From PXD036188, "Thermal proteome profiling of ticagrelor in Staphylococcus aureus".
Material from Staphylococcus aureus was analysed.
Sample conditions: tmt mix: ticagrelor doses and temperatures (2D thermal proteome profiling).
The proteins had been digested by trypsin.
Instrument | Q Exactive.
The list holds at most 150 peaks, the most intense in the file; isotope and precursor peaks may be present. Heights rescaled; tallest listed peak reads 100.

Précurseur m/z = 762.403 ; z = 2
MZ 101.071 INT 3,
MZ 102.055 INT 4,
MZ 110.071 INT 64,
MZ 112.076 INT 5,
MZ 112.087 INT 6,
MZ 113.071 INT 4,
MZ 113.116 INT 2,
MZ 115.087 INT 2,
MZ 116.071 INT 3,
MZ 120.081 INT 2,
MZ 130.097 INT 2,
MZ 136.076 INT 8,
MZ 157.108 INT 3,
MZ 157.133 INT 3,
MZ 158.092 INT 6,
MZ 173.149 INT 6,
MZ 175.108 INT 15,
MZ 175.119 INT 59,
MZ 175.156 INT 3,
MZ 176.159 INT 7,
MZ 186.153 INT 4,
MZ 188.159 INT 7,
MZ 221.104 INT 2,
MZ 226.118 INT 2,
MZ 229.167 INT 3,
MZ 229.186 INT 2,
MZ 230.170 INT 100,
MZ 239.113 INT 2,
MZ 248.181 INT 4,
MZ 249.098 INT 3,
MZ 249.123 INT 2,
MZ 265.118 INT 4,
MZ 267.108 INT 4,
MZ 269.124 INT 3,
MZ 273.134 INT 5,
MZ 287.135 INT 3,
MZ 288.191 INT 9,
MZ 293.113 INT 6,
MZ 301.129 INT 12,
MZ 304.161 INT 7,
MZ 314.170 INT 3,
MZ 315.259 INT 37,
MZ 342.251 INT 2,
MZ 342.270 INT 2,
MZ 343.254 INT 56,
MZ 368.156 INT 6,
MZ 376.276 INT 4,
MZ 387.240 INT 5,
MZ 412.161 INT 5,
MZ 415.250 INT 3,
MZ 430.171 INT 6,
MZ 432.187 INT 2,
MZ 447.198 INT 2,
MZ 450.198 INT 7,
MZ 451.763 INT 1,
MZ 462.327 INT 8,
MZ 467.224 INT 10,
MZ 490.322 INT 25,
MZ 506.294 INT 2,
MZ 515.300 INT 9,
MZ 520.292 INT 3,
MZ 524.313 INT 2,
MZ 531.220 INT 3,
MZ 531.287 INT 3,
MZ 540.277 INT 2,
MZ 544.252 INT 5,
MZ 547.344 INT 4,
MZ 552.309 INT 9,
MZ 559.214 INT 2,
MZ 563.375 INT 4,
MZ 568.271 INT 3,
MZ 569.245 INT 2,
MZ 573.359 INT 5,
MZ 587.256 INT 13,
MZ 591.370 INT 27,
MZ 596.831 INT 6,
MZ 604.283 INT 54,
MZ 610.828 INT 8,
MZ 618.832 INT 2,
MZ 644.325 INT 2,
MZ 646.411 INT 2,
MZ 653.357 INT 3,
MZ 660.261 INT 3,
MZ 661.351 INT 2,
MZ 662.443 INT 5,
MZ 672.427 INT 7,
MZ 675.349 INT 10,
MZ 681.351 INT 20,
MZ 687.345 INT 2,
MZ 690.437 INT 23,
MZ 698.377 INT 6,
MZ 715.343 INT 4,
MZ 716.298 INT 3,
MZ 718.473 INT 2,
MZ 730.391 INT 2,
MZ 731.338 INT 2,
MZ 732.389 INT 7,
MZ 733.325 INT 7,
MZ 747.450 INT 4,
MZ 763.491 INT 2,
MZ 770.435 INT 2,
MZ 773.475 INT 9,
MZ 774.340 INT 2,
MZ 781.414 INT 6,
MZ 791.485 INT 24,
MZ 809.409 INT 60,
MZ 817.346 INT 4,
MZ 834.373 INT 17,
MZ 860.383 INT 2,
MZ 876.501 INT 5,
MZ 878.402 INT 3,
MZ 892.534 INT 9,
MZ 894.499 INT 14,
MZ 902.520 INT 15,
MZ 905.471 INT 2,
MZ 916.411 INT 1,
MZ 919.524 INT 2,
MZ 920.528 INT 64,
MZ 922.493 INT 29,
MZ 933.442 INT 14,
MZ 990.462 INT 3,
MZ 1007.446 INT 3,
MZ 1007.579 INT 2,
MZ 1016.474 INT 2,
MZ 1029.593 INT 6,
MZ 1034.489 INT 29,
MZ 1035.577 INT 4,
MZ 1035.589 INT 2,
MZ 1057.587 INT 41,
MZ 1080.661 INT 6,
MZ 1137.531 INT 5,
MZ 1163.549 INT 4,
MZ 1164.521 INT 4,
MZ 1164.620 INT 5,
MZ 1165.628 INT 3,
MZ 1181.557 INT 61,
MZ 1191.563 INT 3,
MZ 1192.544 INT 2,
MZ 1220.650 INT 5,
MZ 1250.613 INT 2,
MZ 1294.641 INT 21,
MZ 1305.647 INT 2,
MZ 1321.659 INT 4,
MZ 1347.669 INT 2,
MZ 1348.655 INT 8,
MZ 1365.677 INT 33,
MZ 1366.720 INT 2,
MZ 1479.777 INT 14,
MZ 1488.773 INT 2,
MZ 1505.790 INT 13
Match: (tmt)-LFTVTEHYER
Conf.: 0.99
Molecular formula: C67[13C]4H107N16[15N]O20 | Monoisotopic mass: 1522.7983 Da | Matched intensity: 66% | Observed mass: 1522.791 Da | Residues whose order the peaks leave open: none
Ion assignments: 175.119 y(1), 304.161 y(2), 467.224 y(3), 604.283 y(4), 733.325 y(5), 834.373 y(6), 933.442 y(7), 1034.489 y(8), 1181.557 y(9), 343.254 b(1), 490.322 b(2), 591.370 b(3), 690.437 b(4), 791.485 b(5), 920.528 b(6), 1057.587 b(7), 1220.650 b(8), 610.828 b(8)++, 675.349 b(9)++, 157.108 y(1)-H2O, 158.092 y(1)-NH3, 287.135 y(2)-NH3, 450.198 y(3)-NH3, 587.256 y(4)-NH3, 716.298 y(5)-NH3, 817.346 y(6)-NH3, 916.411 y(7)-NH3, 1016.474 y(8)-H2O, 1163.549 y(9)-H2O, 1164.521 y(9)-NH3, 573.359 b(3)-H2O, 672.427 b(4)-H2O, 773.475 b(5)-H2O, 902.520 b(6)-H2O, 520.292 b(7)-H2O++, 315.259 a(1), 462.327 a(2), 563.375 a(3), 662.443 a(4), 763.491 a(5), 892.534 a(6), 1029.593 a(7), 239.113 internal-EH-CO, 249.098 internal-EH-H2O, 249.123 internal-FT, 265.118 internal-YE-CO, 267.108 internal-EH, 273.134 internal-HY-CO, 293.113 internal-YE, 301.129 internal-HY, 368.156 internal-TEH, 412.161 internal-EHY-H2O, 430.171 internal-EHY, 531.220 internal-TEHY, 559.214 internal-EHYE, 102.055 imm. E, 110.071 imm. H, 112.087 imm. R-NH3, 120.081 imm. F, 136.076 imm. Y, 230.170 cleaved tag